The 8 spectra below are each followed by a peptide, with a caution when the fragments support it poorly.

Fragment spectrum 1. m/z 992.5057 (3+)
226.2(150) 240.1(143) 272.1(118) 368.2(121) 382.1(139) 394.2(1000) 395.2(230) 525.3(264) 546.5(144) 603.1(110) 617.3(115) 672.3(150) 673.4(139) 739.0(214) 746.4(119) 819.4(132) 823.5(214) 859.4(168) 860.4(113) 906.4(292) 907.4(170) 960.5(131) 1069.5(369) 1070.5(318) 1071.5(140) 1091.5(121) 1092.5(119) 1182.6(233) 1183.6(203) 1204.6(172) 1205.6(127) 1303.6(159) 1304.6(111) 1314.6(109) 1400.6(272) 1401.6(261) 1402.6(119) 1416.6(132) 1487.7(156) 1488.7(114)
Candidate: TEHK(+8)LEITMLSQGVSMLYSFFMPAAK(+8), 0.99
Organism: Homo sapiens
Fragment assignments:
394.2 → y4
1069.5 → y9
1070.5 → y9 isotope
906.4 → y8
1400.6 → y12
525.3 → y5
1401.6 → y12 isotope
1182.6 → y10
395.2 → y4 isotope
739.0 → b13++
1183.6 → y10 isotope
1204.6 → b10
907.4 → y8 isotope
859.4 → b7
226.2 → y2
672.3 → y6
546.5 → b9++
819.4 → y7
960.5 → b8
1205.6 → b10 isotope
1091.5 → b9
368.2 → b3
746.4 → b6
617.3 → b5
860.4 → b7 isotope
603.1 → b10++

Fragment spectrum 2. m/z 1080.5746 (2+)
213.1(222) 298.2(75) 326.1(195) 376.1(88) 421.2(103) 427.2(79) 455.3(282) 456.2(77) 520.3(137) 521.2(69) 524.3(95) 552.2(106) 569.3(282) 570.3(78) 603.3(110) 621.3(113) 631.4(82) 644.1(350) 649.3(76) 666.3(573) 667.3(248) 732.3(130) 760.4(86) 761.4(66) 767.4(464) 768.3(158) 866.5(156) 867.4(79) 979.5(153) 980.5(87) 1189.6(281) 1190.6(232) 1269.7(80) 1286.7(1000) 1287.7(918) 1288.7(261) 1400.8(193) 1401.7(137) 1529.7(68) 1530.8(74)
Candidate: unknown

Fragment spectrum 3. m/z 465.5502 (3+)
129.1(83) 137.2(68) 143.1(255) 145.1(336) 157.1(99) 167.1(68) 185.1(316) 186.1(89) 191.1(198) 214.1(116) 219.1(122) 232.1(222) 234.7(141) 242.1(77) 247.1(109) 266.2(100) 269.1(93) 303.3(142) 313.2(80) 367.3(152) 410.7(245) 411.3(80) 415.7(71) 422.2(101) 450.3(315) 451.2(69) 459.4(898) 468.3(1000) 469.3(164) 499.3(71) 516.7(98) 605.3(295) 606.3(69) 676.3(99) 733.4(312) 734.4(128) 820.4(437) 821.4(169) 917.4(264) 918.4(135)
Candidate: SGSMDPSGAHPSVR(+10), 0.99
Organism: Homo sapiens
Fragment assignments:
468.3 → y4
459.4 → y9++
820.4 → y8
145.1 → b2
185.1 → y1
450.3 → y4-H2O or y9-H2O++
733.4 → y7
605.3 → y5
917.4 → y9
410.7 → y8++
232.1 → b3
821.4 → y8 isotope
469.3 → y4 isotope
367.3 → y7++
303.3 → y5++
234.7 → y4++
918.4 → y9 isotope
734.4 → y7 isotope
214.1 → b3-H2O
266.2 → y2-H2O
676.3 → y6
516.7 → y10++
606.3 → y5 isotope
167.1 → y1-H2O

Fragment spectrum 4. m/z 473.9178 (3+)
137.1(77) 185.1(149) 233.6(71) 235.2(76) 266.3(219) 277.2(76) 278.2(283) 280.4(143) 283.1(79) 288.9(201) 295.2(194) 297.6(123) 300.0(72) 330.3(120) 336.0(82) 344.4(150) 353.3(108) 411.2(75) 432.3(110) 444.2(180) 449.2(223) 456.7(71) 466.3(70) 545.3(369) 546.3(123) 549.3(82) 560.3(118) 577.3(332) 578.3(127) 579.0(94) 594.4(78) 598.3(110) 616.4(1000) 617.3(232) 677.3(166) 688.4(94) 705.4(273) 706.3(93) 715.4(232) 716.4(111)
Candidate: QR(+10)PGQQVATC(cam)VR(+10), 0.99
Organism: Homo sapiens
Fragment assignments:
616.4 → y5
545.3 → y4
577.3 → b5
278.2 → b2-NH3
705.4 → b6
715.4 → y6
617.3 → y5 isotope
449.2 → b4
295.2 → b2
444.2 → y3
344.4 → b6-H2O++
185.1 → y1
578.3 → b5 isotope
546.3 → y4 isotope
716.4 → y6 isotope
432.3 → b4-NH3
598.3 → y5-H2O
353.3 → b6++
706.3 → b6 isotope
549.3 → a5
277.2 → b2-H2O

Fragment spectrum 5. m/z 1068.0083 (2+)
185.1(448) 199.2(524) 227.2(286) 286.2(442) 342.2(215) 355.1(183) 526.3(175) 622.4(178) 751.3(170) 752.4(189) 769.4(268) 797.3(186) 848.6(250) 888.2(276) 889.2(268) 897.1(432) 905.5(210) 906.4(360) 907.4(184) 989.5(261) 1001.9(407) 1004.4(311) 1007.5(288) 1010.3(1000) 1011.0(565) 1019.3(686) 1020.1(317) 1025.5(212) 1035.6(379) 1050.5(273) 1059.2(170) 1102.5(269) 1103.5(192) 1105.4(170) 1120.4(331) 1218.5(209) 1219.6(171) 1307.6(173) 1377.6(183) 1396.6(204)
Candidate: LIDSSGSASVLTHSSS(ph)GNSLK(+8), 0.45; alternatively LIDSSGSASVLTHS(ph)SSGNSLK(+8), 0.30; alternatively LIDSSGSASVLTHSS(ph)SGNSLK(+8), 0.20
Positional isomers that this scan does not fully resolve.
Organism: Homo sapiens
Fragment assignments (top candidate):
1019.3 → precursor-H3PO4++
199.2 → a2
906.4 → y9-H3PO4
1120.4 → y11-H3PO4
1004.4 → y9
1007.5 → y10-H3PO4
227.2 → b2
769.4 → y8-H3PO4
848.6 → y18-H3PO4++
342.2 → b3
1218.5 → y11
907.4 → y9-H3PO4 isotope
355.1 → y3
1377.6 → y14-H3PO4
526.3 → y5
1059.2 → precursor-H2O++
1105.4 → y10

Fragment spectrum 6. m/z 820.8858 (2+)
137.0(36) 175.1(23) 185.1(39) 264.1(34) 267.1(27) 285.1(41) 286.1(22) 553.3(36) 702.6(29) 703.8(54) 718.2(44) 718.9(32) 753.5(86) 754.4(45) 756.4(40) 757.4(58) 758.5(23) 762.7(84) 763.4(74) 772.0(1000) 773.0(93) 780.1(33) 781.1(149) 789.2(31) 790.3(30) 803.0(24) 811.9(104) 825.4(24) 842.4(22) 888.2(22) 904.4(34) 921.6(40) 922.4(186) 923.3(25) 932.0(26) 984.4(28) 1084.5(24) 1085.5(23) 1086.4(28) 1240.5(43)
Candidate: K(+8)R(+10)SS(ph)SEDAESLAPR(+10), 0.45; alternatively K(+8)R(+10)S(ph)SSEDAESLAPR(+10), 0.40; alternatively K(+8)R(+10)SSS(ph)EDAESLAPR(+10), 0.10
Positional isomers that this scan does not fully resolve.
Organism: Homo sapiens
Fragment assignments (top candidate):
772.0 → precursor-H3PO4++
811.9 → precursor-H2O++
753.5 → y7
703.8 → y13-H3PO4++
754.4 → y7 isotope
1240.5 → y12-H3PO4
285.1 → b2-H2O
756.4 → b6-NH3
185.1 → y1
553.3 → y5
264.1 → y2-H2O
1084.5 → y10
888.2 → b7

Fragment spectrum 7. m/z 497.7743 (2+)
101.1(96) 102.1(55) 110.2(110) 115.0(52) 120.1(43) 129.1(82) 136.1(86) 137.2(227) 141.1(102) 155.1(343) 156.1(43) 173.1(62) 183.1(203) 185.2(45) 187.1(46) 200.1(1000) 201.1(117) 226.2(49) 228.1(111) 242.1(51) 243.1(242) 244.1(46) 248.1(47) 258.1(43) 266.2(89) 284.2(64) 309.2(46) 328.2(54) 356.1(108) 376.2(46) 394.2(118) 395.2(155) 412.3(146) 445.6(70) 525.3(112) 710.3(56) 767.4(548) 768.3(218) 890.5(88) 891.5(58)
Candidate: NIGGQIQEK(+8), 0.99
Organism: Homo sapiens
Fragment assignments:
200.1 → a2
767.4 → y7
155.1 → y1
137.2 → y1-H2O
768.3 → y7 isotope
395.2 → y3-NH3
412.3 → y3
394.2 → y3-H2O
525.3 → y4
228.1 → b2
356.1 → y6++
266.2 → y2-H2O
284.2 → y2
710.3 → y6

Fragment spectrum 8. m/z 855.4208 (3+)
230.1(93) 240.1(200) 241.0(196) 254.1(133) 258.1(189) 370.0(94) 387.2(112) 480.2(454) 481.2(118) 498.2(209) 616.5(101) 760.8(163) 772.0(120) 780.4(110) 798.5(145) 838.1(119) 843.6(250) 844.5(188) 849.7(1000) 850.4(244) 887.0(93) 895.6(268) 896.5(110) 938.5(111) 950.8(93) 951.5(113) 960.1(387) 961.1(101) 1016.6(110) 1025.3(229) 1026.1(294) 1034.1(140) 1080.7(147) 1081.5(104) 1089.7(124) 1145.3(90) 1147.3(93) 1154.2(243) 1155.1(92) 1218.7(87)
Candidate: QEEQMETEQQNK(+8)DEGK(+8)K(+8)PEVK(+8), 0.99
Organism: Homo sapiens
Fragment assignments:
849.7 → precursor-H2O+++
480.2 → y4
960.1 → y16++
895.6 → y15++
1154.2 → y19++
1025.3 → y17++
498.2 → b4-NH3
240.1 → b2-H2O
258.1 → b2
1080.7 → y18-H2O++
1034.1 → b17-H2O++
254.1 → y2
1089.7 → y18++
481.2 → y4 isotope
387.2 → b3
938.5 → y8
780.4 → y13++
1016.6 → y17-H2O++
616.5 → y5
370.0 → b3-NH3
230.1 → a2
1145.3 → y19-H2O++
1218.7 → y20++

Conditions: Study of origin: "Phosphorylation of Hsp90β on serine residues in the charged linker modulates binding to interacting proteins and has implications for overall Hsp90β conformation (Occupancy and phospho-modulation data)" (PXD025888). Organism of origin: Homo sapiens. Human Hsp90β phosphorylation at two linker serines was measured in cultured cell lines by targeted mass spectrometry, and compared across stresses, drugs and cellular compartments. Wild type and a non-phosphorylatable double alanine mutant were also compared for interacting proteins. MS instrument: Orbitrap Fusion. Low-resolution MS/MS; allow 0.5 m/z on fragment masses.